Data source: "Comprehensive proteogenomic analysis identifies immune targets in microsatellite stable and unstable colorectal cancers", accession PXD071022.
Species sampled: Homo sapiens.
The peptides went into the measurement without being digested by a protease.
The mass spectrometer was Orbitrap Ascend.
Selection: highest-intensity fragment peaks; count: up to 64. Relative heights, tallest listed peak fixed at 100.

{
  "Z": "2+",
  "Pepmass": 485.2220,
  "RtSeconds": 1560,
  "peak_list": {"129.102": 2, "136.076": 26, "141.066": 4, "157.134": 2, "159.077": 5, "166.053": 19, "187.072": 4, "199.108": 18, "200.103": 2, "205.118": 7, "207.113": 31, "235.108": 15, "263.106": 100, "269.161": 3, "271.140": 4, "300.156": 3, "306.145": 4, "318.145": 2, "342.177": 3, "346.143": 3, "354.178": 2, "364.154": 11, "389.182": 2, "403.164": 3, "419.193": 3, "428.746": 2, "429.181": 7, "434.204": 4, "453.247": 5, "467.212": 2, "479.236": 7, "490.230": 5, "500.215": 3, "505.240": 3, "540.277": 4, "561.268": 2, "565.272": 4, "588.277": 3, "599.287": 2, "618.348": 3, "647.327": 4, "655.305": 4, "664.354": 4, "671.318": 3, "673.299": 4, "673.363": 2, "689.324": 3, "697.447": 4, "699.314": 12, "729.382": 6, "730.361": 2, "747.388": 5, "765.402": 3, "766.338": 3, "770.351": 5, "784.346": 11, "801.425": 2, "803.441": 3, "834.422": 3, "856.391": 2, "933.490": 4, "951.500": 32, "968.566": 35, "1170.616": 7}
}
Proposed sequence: YAAQATTPM[Oxidation] - 99%
PTMs: oxidation on M9
Explained intensity: 51%
Order not fixed by the main ion series: Y1-A2
Assignments: 136.08 is Imm-Y; 166.05 is y1; 199.11 is y2-CH4SO; 200.10 is int. AQ; 207.11 is a2; 235.11 is b2; 263.11 is y2; 271.14 is int. AAQ; 300.16 is y3-CH4SO; 306.15 is b3; 342.18 is int. AAQA; 346.14 is y3-H2O; 364.15 is y3; 434.20 is b4; 505.24 is b5; 588.28 is b6-H2O; 689.32 is b7-H2O